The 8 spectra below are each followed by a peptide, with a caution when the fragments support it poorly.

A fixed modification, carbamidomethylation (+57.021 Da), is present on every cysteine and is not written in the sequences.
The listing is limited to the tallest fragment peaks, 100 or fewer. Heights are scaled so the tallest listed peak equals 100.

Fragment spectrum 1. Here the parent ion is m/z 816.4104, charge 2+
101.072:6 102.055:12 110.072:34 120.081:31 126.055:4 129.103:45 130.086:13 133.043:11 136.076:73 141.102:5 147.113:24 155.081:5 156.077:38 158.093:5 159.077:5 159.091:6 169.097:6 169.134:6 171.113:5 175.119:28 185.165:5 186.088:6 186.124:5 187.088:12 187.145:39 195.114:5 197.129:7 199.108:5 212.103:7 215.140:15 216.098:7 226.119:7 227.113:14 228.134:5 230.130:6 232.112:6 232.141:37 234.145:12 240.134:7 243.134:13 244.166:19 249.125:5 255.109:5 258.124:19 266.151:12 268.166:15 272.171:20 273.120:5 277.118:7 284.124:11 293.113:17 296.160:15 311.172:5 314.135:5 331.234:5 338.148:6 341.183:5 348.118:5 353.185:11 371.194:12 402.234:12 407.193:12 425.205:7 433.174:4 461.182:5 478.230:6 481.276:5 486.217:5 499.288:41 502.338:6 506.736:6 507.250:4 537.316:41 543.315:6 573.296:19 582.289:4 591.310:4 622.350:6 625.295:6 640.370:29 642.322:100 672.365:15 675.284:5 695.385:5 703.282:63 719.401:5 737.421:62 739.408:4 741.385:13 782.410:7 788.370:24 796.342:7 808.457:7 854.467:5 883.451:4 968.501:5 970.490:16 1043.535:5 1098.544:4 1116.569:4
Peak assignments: 147.113 -> y(1) +K, 331.234 -> y(3) +AI, 543.315 -> y(5) +PD, 640.370 -> y(6) +P, 737.421 -> y(7) +P, 808.457 -> y(8) +A, 215.140 -> b(2) +TI, 129.103 -> y(1)-H2O, 130.086 -> y(1)-NH3, 622.350 -> y(6)-H2O, 481.276 -> y(10)-NH3(2+), 197.129 -> b(2)-H2O, 187.145 -> a(2), 240.134 -> int(AAP), 266.151 -> int(APP), 284.124 -> int(PDA), 407.193 -> int(PPPD), 478.230 -> int(PPPDA), 133.043 -> C(cam) immonium, 136.076 -> Y immonium
Putative peptide: TIYDCVAAPPPDAIK isolated at M+1
Est. probability: 0.99
Other possibilities: n/a
Mods: only the fixed ones; Molecular formula: C73H115N17O23S; Theoretical neutral mass: 1629.8072 Da; Backbone bonds with an ion: 7 of 14; Species: Neurospora crassa; Neutral mass: 1630.806 Da (M+1 peak); Residues whose order the peaks leave open: T1-I2, Y3-A7, P11-D12, A13-I14

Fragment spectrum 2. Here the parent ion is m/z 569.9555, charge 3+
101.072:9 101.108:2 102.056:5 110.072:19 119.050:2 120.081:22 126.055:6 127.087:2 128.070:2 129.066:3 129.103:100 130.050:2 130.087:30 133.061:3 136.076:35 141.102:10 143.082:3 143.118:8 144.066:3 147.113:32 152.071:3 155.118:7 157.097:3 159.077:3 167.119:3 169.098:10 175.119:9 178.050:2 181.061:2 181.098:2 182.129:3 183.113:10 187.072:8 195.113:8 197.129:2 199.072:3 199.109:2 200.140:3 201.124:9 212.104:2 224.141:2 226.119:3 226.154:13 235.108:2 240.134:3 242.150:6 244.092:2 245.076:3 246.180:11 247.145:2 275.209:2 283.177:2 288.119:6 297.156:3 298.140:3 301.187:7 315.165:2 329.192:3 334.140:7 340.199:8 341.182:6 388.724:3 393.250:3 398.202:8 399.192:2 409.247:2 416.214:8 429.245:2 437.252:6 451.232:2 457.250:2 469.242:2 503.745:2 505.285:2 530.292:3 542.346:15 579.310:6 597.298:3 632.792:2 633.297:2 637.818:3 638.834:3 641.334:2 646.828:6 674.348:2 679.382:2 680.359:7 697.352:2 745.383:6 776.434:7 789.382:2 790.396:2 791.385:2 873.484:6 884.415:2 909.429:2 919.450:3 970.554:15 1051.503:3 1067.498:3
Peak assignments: 147.113 -> y(1) +K, 246.180 -> y(2) +V, 393.250 -> y(3) +F, 197.129 -> y(3)(2+), 579.310 -> y(5) +GE, 680.359 -> y(6) +T, 1051.503 -> y(9) +DQQ, 646.828 -> y(11)(2+) +P[Oxidation]K, 697.352 -> y(12)(2+) +T, 790.396 -> y(14)(2+) +AD, 200.140 -> b(2) +KA, 315.165 -> b(3) +D, 416.214 -> b(4) +T, 129.103 -> y(1)-H2O, 130.087 -> y(1)-NH3, 791.385 -> y(7)-NH3, 919.450 -> y(8)-NH3, 637.818 -> y(11)-H2O(2+), 182.129 -> b(2)-H2O, 183.113 -> b(2)-NH3, 297.156 -> b(3)-H2O, 298.140 -> b(3)-NH3, 398.202 -> b(4)-H2O, 399.192 -> b(4)-NH3, 101.108 -> a(1), 288.119 -> int(ADT), 334.140 -> int(GEF), 101.072 -> Q immonium, 102.056 -> E immonium, 120.081 -> F immonium
Putative peptide: KADTP[Oxidation]KDQQTGEFVK
Est. probability: 0.70
Other possibilities: n/a
Neutral mass: 1706.845 Da

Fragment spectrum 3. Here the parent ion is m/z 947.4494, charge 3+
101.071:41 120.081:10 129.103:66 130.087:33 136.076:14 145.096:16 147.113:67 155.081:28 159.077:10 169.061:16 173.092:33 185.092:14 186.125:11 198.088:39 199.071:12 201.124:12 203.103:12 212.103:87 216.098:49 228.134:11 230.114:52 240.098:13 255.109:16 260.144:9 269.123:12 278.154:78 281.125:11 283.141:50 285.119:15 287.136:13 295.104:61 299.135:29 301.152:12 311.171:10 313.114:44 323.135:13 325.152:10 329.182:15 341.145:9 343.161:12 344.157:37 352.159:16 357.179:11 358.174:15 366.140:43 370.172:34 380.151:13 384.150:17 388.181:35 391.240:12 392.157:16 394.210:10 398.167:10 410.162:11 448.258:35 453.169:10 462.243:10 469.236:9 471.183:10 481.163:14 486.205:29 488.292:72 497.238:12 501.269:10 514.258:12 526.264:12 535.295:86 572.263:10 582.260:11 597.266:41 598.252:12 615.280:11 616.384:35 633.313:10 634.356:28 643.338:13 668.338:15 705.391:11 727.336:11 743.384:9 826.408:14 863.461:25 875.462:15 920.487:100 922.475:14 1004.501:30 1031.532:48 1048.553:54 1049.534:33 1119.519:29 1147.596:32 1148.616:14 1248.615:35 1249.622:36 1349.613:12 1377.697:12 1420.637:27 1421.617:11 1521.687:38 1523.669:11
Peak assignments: 147.113 -> y(1) +K, 278.154 -> y(2) +M, 391.240 -> y(3) +L, 488.292 -> y(4) +P, 616.384 -> y(5) +K, 875.462 -> y(8) +GSD, 1004.501 -> y(9) +E, 1119.519 -> y(10) +D, 1349.613 -> y(12) +TE, 1420.637 -> y(13) +A, 1521.687 -> y(14) +T, 615.280 -> b(7), 129.103 -> y(1)-H2O, 130.087 -> y(1)-NH3, 260.144 -> y(2)-H2O, 169.061 -> b(2)-H2O, 313.114 -> b(4)-H2O, 384.150 -> b(5)-H2O, 597.266 -> b(7)-H2O, 598.252 -> b(7)-NH3, 159.077 -> a(2), 216.098 -> a(3), 269.123 -> int(ATN-H2O), 287.136 -> int(ATN), 311.171 -> int(TNI-H2O), 329.182 -> int(TNI), 388.181 -> int(TATN)
Putative peptide: EGGSANVTTTATNITATEDEGSDKPLMK isolated at M+2
Est. probability: 0.80
Other possibilities: EGGSANVTTTATN[Deamidated]ITATEDEGSDKPLMK isolated at M+1 - 0.05
Deamidation and a 13C precursor both add about 1 Da.
Species: Neurospora crassa; Neutral mass: 2839.326 Da (M+2 peak)

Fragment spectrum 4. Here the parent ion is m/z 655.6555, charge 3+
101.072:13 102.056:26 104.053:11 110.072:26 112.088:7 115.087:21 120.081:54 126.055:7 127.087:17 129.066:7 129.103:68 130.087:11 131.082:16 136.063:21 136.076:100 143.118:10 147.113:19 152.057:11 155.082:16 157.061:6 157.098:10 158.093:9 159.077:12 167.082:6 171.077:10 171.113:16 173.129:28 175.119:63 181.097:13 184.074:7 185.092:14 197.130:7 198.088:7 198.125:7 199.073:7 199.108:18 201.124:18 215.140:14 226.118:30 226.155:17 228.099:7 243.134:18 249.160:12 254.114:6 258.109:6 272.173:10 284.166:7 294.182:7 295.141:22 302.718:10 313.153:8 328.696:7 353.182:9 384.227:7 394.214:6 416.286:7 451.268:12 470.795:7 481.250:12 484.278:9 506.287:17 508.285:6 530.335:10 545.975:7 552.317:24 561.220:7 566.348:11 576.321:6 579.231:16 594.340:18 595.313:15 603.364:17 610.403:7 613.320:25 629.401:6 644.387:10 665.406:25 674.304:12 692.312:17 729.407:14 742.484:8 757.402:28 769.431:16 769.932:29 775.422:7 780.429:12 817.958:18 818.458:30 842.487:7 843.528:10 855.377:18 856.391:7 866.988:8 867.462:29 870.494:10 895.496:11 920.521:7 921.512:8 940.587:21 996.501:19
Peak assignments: 175.119 -> y(1) +R, 451.268 -> y(3) +YL, 552.317 -> y(4) +T, 665.406 -> y(5) +L, 780.429 -> y(6) +D, 867.462 -> y(7) +S, 996.501 -> y(8) +E, 579.231 -> b(5), 692.312 -> b(6) +I, 855.377 -> b(7) +Y, 158.093 -> y(1)-NH3, 481.250 -> b(5)-H3PO4, 561.220 -> b(5)-H2O, 594.340 -> b(6)-H3PO4, 674.304 -> b(6)-H2O, 757.402 -> b(7)-H3PO4, 870.494 -> b(8)-H3PO4, 102.056 -> E immonium, 112.088 -> R-NH3 immonium, 136.076 -> Y immonium
Putative peptide: S[Phospho]RPASIYLESDLTYLR isolated at M+1
Est. probability: 0.95
Other possibilities: SRPAS[Phospho]IYLESDLTYLR isolated at M+1 - 0.05
Positional isomers that this scan does not fully resolve.
Mods: phosphorylation on S1; Molecular formula: C84H135N22O30P; Theoretical neutral mass: 1962.9452 Da; Backbone bonds with an ion: 10 of 15; Species: Neurospora crassa; Neutral mass: 1963.945 Da (M+1 peak); Residues whose order the peaks leave open: S1-S5, Y14-L15

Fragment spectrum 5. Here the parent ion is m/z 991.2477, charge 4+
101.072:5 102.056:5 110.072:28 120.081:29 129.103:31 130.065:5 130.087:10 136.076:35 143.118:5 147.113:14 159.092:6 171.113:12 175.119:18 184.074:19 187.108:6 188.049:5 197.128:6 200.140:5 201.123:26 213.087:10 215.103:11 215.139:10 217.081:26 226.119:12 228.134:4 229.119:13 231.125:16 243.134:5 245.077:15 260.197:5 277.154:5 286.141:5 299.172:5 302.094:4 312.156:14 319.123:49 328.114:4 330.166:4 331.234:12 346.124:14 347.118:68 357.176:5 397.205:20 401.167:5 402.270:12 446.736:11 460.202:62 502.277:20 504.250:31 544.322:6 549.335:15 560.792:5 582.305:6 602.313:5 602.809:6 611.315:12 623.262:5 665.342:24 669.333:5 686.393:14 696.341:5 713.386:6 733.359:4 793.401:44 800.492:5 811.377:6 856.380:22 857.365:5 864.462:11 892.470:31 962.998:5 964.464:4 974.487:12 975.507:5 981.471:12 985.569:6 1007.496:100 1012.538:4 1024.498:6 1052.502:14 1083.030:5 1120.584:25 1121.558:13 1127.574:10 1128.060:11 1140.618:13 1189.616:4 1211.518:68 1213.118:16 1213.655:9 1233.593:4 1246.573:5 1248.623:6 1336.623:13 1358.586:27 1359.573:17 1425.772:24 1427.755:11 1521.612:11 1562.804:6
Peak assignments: 147.113 -> y(1) +K, 260.197 -> y(2) +L, 331.234 -> y(3) +A, 402.270 -> y(4) +A, 549.335 -> y(5) +F, 686.393 -> y(6) +H, 985.569 -> y(9) +SVI, 1425.772 -> y(13), 713.386 -> y(13)(2+), 1562.804 -> y(14) +H, 1012.538 -> y(18)(2+), 1127.574 -> y(20)(2+) +DD, 502.277 -> b(4), 665.342 -> b(5) +Y, 793.401 -> b(6) +Q, 397.205 -> b(6)(2+), 892.470 -> b(7) +V, 446.736 -> b(7)(2+), 1007.496 -> b(8) +D, 504.250 -> b(8)(2+), 1120.584 -> b(9) +I, 560.792 -> b(9)(2+), 611.315 -> b(10)(2+) +T, 733.359 -> b(12)(2+) +DE, 129.103 -> y(1)-H2O, 130.087 -> y(1)-NH3, 602.313 -> b(10)-H2O(2+), 602.809 -> b(10)-NH3(2+), 1083.030 -> b(19)-H2O(2+), 286.141 -> int(GLD), 312.156 -> int(DIT-H2O), 328.114 -> int(TDE-H2O), 330.166 -> int(DIT), 346.124 -> int(TDE), 357.176 -> int(AGLD), 401.167 -> int(GLDD), 101.072 -> Q immonium, 102.056 -> E immonium, 110.072 -> H immonium, 120.081 -> F immonium, 136.076 -> Y immonium
Putative peptide: RPTFYQVDITDEAGLDDVFSKHPDIDSVIHFAALK isolated at M+2
Est. probability: 0.99
Other possibilities: n/a
Mods: none; Molecular formula: C180H271N45O56; Theoretical neutral mass: 3958.9741 Da; Backbone bonds with an ion: 19 of 34; Species: Neurospora crassa; Neutral mass: 3960.962 Da (M+2 peak); Residues whose order the peaks leave open: R1-F4, D11-E12, A13-L15, V18-K21, P23-D26, S27-I29

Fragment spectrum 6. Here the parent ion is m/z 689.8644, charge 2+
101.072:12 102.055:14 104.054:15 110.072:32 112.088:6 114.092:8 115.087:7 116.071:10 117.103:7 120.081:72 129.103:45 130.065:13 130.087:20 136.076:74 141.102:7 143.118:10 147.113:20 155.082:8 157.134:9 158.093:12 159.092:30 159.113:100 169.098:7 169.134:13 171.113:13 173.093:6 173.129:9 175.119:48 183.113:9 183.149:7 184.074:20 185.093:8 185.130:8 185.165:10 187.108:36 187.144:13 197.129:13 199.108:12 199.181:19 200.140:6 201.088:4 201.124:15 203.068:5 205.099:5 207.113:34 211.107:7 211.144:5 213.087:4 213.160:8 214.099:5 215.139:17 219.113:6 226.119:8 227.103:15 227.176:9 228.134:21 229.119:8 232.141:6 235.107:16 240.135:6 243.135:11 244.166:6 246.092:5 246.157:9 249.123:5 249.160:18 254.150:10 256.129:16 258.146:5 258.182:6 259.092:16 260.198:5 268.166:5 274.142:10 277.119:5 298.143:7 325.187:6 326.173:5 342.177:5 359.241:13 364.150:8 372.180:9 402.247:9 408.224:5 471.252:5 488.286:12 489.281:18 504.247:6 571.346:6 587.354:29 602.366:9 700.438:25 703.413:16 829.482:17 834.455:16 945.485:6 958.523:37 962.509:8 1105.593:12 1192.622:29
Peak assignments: no ion series assigned
Putative peptide: unassigned
Neutral mass: 1377.714 Da

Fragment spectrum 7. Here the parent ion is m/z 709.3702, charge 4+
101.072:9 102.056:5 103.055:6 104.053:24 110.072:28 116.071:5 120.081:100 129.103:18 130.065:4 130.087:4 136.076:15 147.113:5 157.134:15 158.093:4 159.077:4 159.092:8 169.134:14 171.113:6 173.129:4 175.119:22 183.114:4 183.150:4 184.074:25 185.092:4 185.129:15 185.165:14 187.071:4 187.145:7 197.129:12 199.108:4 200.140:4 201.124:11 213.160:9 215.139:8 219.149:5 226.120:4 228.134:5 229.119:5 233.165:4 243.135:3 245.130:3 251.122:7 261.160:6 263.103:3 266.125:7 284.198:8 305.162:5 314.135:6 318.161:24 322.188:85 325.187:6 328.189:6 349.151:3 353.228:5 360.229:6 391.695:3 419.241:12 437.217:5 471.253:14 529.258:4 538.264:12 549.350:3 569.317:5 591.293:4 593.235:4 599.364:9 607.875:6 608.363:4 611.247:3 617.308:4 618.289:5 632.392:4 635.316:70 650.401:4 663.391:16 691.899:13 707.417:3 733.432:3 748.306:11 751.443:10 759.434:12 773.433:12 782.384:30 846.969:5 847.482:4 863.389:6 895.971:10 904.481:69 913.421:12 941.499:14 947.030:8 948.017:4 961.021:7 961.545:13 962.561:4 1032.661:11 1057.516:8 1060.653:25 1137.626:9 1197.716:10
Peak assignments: 175.119 -> y(1) +R, 322.188 -> y(2) +F, 437.217 -> y(3) +D, 538.264 -> y(4) +T, 635.316 -> y(5) +P, 318.161 -> y(5)(2+), 782.384 -> y(6) +F, 391.695 -> y(6)(2+), 913.421 -> y(7) +M, 353.228 -> b(3) +RPV, 549.350 -> b(5) +PV, 650.401 -> b(6) +T, 751.443 -> b(7) +T, 1060.653 -> b(10) +PLV, 1197.716 -> b(11) +H, 599.364 -> b(11)(2+), 663.391 -> b(12)(2+) +Q, 691.899 -> b(13)(2+) +G, 773.433 -> b(14)(2+) +Y, 846.969 -> b(15)(2+) +F, 904.481 -> b(16)(2+) +D, 961.021 -> b(17)(2+) +I, 158.093 -> y(1)-NH3, 305.162 -> y(2)-NH3, 617.308 -> y(5)-H2O, 618.289 -> y(5)-NH3, 632.392 -> b(6)-H2O, 733.432 -> b(7)-H2O, 895.971 -> b(16)-NH3(2+), 1032.661 -> a(10), 169.134 -> int(PV-CO), 171.113 -> int(TP-CO), 173.129 -> int(VT-CO), 183.114 -> int(VT-H2O), 185.165 -> int(LV-CO), 197.129 -> int(PV), 199.108 -> int(TP), 201.124 -> int(VT), 213.160 -> int(LV), 229.119 -> int(DI), 245.130 -> int(IM), 263.103 -> int(FD), 266.125 -> int(HQ), 314.135 -> int(PTD), 349.151 -> int(QGY), 101.072 -> Q immonium, 104.053 -> M immonium, 110.072 -> H immonium, 120.081 -> F immonium, 136.076 -> Y immonium
Putative peptide: RPVPVTTPLVHQGYFDIMFPTDFR isolated at M+1
Est. probability: 0.99
Other possibilities: n/a
Mods: none; Molecular formula: C133H197N33O34S; Theoretical neutral mass: 2832.4421 Da; Backbone bonds with an ion: 18 of 23; Species: Neurospora crassa; Neutral mass: 2833.452 Da (M+1 peak); Residues whose order the peaks leave open: R1-V3, P4-V5, P8-V10

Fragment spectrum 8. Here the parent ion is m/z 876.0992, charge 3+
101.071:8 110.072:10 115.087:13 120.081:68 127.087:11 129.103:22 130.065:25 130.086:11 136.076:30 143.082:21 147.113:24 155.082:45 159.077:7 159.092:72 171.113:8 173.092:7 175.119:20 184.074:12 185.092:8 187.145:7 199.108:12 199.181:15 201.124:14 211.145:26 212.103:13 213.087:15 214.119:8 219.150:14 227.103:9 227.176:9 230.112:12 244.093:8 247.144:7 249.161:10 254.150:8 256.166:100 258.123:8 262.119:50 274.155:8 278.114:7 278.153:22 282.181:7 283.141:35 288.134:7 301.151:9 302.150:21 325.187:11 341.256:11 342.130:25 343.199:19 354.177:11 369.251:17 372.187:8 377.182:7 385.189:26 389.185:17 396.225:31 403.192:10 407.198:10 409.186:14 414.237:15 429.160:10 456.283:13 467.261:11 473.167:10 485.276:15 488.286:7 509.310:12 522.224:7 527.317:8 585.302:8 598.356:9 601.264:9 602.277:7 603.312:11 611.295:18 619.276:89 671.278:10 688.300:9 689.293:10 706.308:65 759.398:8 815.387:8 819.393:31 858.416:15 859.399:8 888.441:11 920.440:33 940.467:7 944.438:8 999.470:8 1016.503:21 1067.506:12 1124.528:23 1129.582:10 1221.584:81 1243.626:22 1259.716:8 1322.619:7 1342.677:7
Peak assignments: 147.113 -> y(1) +K, 278.153 -> y(2) +M, 407.198 -> y(3) +E, 522.224 -> y(4) +D, 619.276 -> y(5) +P, 706.308 -> y(6) +S, 819.393 -> y(7) +L, 920.440 -> y(8) +T, 1067.506 -> y(9) +F, 1124.528 -> y(10) +G, 1221.584 -> y(11) +P, 611.295 -> y(11)(2+), 1322.619 -> y(12) +T, 143.082 -> b(2) +AA, 256.166 -> b(3) +I, 369.251 -> b(4) +I, 456.283 -> b(5) +S, 527.317 -> b(6) +A, 598.356 -> b(7) +A, 129.103 -> y(1)-H2O, 130.086 -> y(1)-NH3, 389.185 -> y(3)-H2O, 601.264 -> y(5)-H2O, 688.300 -> y(6)-H2O, 509.310 -> b(6)-H2O, 940.467 -> b(11)-H2O, 115.087 -> a(2), 341.256 -> a(4), 127.087 -> int(PG-CO), 155.082 -> int(PG), 159.077 -> int(SA), 171.113 -> int(TP-CO), 173.092 -> int(AT), 185.092 -> int(SP), 199.108 -> int(TP), 199.181 -> int(II-CO), 201.124 -> int(IS), 212.103 -> int(SAA-H2O), 213.087 -> int(PD), 227.176 -> int(II), 230.112 -> int(SAA), 244.093 -> int(AGD), 302.150 -> int(PGF), 342.130 -> int(PDE), 343.199 -> int(ISAA), 429.160 -> int(SPDE), 473.167 -> int(PDEM), 603.312 -> int(PGFTLS), 120.081 -> F immonium, 159.092 -> W immonium
Putative peptide: AAIISAAGDSTW[Oxidation]AATPGFTLSPDEMK isolated at M+2
Est. probability: 0.65
Other possibilities: n/a
Neutral mass: 2625.276 Da (M+2 peak)

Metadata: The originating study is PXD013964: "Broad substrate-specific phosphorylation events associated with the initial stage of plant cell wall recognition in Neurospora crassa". Sample organism: Neurospora crassa. Digested with trypsin. Spectrometer: Q Exactive.